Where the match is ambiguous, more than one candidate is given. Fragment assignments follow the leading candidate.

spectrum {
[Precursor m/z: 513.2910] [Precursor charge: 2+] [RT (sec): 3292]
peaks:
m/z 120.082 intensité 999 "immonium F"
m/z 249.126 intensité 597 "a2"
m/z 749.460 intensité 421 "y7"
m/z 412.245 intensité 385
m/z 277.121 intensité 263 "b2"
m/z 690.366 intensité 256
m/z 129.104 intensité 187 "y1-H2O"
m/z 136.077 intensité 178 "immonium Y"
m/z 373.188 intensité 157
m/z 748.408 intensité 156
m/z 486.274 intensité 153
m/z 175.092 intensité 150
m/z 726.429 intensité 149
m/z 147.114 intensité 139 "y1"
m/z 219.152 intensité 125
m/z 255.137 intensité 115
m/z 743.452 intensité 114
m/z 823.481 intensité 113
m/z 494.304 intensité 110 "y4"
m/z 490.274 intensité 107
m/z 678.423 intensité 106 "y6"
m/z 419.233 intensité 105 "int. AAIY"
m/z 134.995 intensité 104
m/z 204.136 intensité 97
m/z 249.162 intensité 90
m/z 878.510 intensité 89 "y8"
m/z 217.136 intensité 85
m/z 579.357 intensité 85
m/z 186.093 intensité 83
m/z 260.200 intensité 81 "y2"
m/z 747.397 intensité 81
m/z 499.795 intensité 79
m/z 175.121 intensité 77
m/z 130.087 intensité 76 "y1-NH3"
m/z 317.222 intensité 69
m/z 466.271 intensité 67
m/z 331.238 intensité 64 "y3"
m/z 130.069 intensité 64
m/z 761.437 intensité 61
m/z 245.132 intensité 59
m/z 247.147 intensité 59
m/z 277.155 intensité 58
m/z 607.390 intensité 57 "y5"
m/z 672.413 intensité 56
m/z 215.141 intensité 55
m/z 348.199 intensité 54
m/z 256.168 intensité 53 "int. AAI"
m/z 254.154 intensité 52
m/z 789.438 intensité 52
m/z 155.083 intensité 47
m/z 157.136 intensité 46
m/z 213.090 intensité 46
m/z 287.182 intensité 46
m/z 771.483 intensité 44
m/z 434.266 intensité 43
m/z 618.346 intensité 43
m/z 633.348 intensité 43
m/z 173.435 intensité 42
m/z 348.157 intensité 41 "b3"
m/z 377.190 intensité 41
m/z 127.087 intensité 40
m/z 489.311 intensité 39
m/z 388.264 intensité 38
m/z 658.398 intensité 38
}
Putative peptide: FEAAIYALK 99%
PTMs: none
Monoisotopic mass: 1024.5593 Da
Precursor mass error: +7.9 ppm
Backbone bonds with an ion: 8 of 8
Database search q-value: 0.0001
Further peaks fit a co-eluting peptide: RTDIFGVEETAIGK/3 at m/z 512.61, with y2 204.14, y3 317.22, b3 373.19, b4 486.27, y5 489.31, b5 633.35, b6 690.37, y7 747.40, b7 789.44

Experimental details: Cleaved with trypsin. Instrument used: Orbitrap Fusion. Fragmentation used: HCD.